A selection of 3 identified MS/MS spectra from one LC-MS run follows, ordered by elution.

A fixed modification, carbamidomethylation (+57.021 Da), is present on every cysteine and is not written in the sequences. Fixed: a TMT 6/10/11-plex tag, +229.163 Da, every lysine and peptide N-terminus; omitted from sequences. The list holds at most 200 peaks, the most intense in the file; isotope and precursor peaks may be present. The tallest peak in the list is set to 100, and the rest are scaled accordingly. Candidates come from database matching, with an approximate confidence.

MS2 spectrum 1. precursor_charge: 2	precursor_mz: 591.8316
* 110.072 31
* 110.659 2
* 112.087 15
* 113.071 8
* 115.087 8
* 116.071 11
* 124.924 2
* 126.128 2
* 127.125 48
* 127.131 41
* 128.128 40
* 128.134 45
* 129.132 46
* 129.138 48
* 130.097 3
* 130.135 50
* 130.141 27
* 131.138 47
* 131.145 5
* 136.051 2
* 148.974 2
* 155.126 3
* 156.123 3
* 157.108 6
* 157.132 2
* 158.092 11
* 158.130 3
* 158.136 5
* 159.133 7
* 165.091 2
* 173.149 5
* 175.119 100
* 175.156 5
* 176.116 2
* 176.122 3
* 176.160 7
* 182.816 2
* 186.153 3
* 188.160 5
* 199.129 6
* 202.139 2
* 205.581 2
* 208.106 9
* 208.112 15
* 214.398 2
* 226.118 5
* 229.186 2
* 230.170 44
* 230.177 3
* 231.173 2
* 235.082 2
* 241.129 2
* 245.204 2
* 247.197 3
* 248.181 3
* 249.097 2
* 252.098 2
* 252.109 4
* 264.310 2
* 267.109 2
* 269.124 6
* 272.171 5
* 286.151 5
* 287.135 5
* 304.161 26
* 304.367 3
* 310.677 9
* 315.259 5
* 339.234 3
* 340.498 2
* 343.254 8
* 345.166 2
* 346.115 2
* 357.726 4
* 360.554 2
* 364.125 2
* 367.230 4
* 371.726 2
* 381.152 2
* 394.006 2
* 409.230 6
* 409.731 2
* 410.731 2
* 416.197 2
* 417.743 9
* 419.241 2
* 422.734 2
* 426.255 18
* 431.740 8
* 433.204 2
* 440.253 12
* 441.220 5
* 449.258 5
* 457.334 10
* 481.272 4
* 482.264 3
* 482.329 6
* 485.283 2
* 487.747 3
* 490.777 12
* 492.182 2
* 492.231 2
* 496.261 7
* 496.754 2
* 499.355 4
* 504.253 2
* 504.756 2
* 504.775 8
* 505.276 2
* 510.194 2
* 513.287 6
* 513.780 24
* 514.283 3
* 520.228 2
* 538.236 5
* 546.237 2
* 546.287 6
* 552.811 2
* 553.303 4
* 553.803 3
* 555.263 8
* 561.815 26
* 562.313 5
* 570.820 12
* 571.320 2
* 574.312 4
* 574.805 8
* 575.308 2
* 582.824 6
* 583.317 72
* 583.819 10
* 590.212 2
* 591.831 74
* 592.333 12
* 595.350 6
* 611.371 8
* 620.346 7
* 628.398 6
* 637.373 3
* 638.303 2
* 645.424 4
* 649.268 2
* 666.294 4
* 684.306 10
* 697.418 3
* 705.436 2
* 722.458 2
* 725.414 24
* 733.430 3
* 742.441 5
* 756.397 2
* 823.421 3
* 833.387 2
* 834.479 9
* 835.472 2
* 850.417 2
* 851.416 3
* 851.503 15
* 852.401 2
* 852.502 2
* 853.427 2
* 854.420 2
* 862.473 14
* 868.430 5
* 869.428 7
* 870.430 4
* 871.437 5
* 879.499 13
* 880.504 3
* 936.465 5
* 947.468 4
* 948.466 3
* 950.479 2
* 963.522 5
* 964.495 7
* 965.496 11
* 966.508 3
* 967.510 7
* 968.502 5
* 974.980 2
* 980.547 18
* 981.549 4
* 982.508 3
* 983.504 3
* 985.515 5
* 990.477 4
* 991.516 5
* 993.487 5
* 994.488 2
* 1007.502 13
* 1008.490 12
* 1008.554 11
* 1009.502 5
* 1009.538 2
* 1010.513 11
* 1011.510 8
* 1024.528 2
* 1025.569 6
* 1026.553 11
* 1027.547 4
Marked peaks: 110.072 Imm-H, 112.087 Imm-R-17, 126.128 reporter ion, 127.125 reporter ion, 127.131 reporter ion, 128.128 reporter ion, 128.134 reporter ion, 129.132 reporter ion, 129.138 reporter ion, 130.135 reporter ion, 130.141 reporter ion, 131.138 reporter ion, 131.145 reporter ion, 157.108 y1-18, 158.092 y1-17, 175.119 y1, 176.122 y1 13C, 230.170 tag ion, 231.173 tag ion 13C, 249.097 internal-HE-18, 252.109 internal-NH, 267.109 internal-HE, 286.151 y2-18, 287.135 y2-17, 304.161 y2, 315.259 a1, 343.254 b1, 371.726 b4^2+, 381.152 internal-ENH, 431.740 b5-17^2+, 440.253 b5^2+, 441.220 y3, 482.329 b2-17, 496.261 b6-17^2+, 499.355 b2, 504.775 b6^2+, 505.276 b6^2+ 13C, 510.194 internal-ENHE, 538.236 y4-17, 555.263 y4, 582.824 precursor-18^2+, 583.317 precursor-17^2+, 583.819 precursor-17^2+ 13C, 591.831 precursor^2+, 592.333 precursor^2+ 13C, 611.371 b3-17, 628.398 b3, 666.294 y5-18, 684.306 y5, 725.414 b4-17, 742.441 b4, 851.503 a5, 852.502 a5 13C, 862.473 b5-17, 879.499 b5, 880.504 b5 13C, 991.516 b6-17
Likeliest peptide: IRENHER
Confidence in the match: 99%
Formula: C46[13C]4H84N17[15N]O15
Calculated mass: 1181.6468 Da
Precursor error: +1.6 ppm
From protein: Mannosyl-oligosaccharide 1,2-alpha-mannosidase IA (MAN1A1, P33908)
Position in protein: 124-130
Organism: Homo sapiens

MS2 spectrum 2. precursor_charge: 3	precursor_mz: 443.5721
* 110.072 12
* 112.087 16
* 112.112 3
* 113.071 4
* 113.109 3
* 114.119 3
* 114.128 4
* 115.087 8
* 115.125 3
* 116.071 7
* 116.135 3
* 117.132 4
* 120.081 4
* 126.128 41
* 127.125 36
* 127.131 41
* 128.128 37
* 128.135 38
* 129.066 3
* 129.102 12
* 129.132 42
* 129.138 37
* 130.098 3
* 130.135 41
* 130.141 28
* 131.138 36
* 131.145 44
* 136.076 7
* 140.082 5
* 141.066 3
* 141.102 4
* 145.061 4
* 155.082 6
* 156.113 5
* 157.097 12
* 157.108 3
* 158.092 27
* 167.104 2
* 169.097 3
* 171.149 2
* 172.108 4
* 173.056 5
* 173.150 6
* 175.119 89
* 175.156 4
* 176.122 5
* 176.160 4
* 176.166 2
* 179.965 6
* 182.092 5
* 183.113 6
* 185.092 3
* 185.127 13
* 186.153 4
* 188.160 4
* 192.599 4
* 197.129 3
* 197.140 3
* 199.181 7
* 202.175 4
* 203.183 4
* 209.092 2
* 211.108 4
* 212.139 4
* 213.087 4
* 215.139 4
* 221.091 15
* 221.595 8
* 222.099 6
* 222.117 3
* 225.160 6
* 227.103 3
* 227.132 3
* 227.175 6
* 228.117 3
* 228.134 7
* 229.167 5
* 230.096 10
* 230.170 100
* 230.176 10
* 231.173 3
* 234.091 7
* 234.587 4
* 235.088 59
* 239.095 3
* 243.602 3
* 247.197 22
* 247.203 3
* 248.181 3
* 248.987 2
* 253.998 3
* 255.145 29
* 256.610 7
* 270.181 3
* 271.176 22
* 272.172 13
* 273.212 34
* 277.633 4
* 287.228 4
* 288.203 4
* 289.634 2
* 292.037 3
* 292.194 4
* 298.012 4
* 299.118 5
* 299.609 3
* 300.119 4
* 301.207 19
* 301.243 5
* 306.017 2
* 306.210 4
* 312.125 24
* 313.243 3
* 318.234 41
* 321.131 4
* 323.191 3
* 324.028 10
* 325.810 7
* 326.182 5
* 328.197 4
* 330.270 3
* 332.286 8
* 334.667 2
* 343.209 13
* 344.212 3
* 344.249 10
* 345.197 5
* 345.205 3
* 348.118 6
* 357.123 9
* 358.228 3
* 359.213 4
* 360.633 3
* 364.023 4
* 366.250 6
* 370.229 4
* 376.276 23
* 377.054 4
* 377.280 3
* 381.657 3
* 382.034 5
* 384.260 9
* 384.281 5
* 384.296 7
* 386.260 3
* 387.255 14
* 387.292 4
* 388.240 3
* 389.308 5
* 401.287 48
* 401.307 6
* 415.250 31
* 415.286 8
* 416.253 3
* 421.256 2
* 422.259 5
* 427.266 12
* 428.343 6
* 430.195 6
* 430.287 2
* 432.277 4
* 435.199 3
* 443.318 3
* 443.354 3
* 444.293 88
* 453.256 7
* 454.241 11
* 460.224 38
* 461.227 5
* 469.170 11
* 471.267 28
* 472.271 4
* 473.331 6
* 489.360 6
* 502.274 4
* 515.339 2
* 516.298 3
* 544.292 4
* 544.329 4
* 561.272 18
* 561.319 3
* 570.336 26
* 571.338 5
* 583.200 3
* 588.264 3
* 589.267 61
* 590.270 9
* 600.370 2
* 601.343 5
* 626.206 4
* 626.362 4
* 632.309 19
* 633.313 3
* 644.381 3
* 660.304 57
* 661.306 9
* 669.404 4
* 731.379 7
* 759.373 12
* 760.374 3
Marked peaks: 112.087 Imm-R-17, 126.128 reporter ion, 127.125 reporter ion, 127.131 reporter ion, 128.128 reporter ion, 128.135 reporter ion, 129.132 reporter ion, 129.138 reporter ion, 130.135 reporter ion, 130.141 reporter ion, 131.138 reporter ion, 131.145 reporter ion, 157.108 y1-18, 158.092 y1-17, 172.108 y3^2+, 175.119 y1, 176.122 y1 13C, 230.170 tag ion, 231.173 tag ion 13C, 255.145 y2-17, 270.181 internal-AVV, 272.172 y2, 326.182 y3-17, 343.209 y3, 344.212 y3 13C, 345.197 b1, 453.256 y4-18, 454.241 y4-17, 460.224 b2, 461.227 b2 13C, 471.267 y4, 472.271 y4 13C, 561.272 a3, 570.336 y5, 571.338 y5 13C, 589.267 b3, 590.270 b3 13C, 632.309 a4, 633.313 a4 13C, 660.304 b4, 661.306 b4 13C, 669.404 y6, 731.379 a5, 759.373 b5, 760.374 b5 13C
Likeliest peptide: DDEAVVQAPR
Confidence in the match: 99%
Formula: C53[13C]4H94N15[15N]O20
Calculated mass: 1327.6935 Da
Precursor error: +0.7 ppm
From protein: Nuclear pore complex protein Nup214 (NUP214, P35658)
Position in protein: 1005-1014
Organism: Homo sapiens

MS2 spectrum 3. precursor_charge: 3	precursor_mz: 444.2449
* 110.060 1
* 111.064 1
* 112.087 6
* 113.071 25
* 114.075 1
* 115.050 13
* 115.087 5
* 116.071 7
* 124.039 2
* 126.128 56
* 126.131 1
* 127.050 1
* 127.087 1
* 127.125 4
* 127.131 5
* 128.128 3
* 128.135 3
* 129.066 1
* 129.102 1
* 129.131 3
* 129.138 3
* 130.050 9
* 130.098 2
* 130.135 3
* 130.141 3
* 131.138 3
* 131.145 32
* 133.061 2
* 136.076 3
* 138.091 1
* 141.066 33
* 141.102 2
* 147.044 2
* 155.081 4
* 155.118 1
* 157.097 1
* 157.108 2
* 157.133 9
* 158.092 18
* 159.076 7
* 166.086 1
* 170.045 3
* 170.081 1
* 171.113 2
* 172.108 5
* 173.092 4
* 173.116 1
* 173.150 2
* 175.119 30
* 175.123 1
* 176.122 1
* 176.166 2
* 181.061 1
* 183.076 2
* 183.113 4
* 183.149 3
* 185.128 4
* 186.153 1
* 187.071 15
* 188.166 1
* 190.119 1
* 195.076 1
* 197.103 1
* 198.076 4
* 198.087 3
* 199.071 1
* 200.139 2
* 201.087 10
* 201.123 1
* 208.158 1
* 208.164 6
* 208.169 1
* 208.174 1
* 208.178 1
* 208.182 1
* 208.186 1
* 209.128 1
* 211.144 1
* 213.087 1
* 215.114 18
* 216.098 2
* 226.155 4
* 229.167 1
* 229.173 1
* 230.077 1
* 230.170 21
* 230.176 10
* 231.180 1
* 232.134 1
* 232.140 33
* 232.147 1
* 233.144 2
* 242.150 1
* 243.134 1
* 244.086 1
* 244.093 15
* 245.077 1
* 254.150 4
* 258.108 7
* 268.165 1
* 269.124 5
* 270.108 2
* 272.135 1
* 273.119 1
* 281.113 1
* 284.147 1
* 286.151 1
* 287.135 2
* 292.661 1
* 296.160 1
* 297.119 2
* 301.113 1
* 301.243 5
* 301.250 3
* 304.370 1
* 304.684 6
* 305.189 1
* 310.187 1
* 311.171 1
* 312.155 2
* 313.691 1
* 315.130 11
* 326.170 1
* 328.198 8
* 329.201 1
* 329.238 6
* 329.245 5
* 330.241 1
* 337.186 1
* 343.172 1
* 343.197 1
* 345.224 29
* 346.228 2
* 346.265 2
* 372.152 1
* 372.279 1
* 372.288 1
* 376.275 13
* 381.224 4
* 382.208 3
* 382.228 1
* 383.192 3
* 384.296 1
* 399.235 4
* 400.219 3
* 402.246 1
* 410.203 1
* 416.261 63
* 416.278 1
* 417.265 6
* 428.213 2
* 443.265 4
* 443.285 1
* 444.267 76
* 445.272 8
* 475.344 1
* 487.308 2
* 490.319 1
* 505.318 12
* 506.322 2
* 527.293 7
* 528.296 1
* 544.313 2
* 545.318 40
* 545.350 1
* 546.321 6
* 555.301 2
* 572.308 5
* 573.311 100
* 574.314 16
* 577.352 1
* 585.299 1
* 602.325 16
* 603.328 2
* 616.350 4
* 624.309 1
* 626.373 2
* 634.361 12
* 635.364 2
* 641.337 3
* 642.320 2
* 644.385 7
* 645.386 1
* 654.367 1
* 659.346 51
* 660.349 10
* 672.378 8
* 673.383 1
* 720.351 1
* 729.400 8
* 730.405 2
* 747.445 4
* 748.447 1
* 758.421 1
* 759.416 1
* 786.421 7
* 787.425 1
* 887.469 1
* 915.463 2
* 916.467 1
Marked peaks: 112.087 Imm-R-17, 115.050 internal-GG, 126.128 reporter ion, 126.131 reporter ion, 127.125 reporter ion, 127.131 reporter ion, 128.128 reporter ion, 128.135 reporter ion, 129.102 internal-VG-28, 129.131 reporter ion, 129.138 reporter ion, 130.135 reporter ion, 130.141 reporter ion, 131.138 reporter ion, 131.145 reporter ion, 157.097 internal-VG, 157.108 y1-18, 157.133 internal-AL-28, 158.092 y1-17, 159.076 internal-GE-28, 171.113 internal-LG, 173.092 internal-EA-28, 173.116 y3^2+, 175.119 y1, 176.122 y1 13C, 183.076 internal-EA-18, 185.128 internal-AL, 187.071 internal-GE, 201.087 internal-EA, 215.114 y2-17, 230.170 tag ion, 232.140 y2, 233.144 y2 13C, 242.150 internal-ALG, 244.093 internal-GGE, 245.077 internal-DE, 258.108 internal-GEA, 292.661 y6-18^2+, 301.243 a1, 315.130 internal-GGEA, 328.198 y3-17, 329.201 y3-17 13C, 329.238 b1, 330.241 b1 13C, 345.224 y3, 346.228 y3 13C, 399.235 y4-17, 416.261 y4, 417.265 y4 13C, 527.293 y5-18, 528.296 y5-18 13C, 545.318 a3, 546.321 a3 13C, 555.301 b3-18, 573.311 b3, 574.314 b3 13C, 585.299 y6-17, 602.325 y6, 603.328 y6 13C, 641.337 y7-18, 642.320 y7-17, 644.385 a4, 645.386 a4 13C, 654.367 b4-18, 659.346 y7, 660.349 y7 13C, 672.378 b4, 673.383 b4 13C, 729.400 b5, 730.405 b5 13C, 758.421 y8, 786.421 b6, 787.425 b6 13C, 887.469 a7, 915.463 b7, 916.467 b7 13C
Likeliest peptide: VDEVGGEALGR
Confidence in the match: 99%
Formula: C53[13C]4H96N15[15N]O20
Calculated mass: 1329.7091 Da
Precursor error: +2.8 ppm

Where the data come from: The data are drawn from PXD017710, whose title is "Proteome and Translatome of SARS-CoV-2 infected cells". The sample comes from Homo sapiens. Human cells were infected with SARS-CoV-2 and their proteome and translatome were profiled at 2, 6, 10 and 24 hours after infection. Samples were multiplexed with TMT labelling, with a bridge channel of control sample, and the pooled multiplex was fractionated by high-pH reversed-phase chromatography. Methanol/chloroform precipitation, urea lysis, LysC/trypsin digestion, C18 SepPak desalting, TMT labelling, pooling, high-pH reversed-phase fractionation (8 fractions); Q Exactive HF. The sample: run type: fraction series; material: cells; fraction: 1. Proteolytic enzyme: trypsin. Measured on Q Exactive HF (HCD).